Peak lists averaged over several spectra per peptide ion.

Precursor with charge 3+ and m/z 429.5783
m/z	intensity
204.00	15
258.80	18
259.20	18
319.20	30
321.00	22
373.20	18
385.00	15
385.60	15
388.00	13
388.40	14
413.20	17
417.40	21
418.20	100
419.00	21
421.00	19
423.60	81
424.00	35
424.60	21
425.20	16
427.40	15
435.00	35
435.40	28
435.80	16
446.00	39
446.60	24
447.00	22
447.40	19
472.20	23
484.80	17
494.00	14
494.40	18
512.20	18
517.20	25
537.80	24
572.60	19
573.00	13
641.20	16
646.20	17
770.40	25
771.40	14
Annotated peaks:
204.00: y2
319.20: y3
385.60: b7++
388.40: y7++
413.20: b4
418.20: y4
423.60: precursor-H2O+++
435.00: b8++
484.80: b9++
494.40: b5-H2O
512.20: b5
517.20: y5
537.80: y10++
641.20: b6
646.20: y6
770.40: b7
771.40: b7 isotope
ID: VITVVEEVVDGK
How sure: confident
Calculated mass: 1285.7129 Da | Share of listed intensity explained: 51% | Residues whose order the peaks leave open: V1-I2, T3-V4, G11-K12

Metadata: The material is from Danio rerio. The method of fragmentation was CID. Fragments were measured at unit resolution, so match them within 0.5 m/z.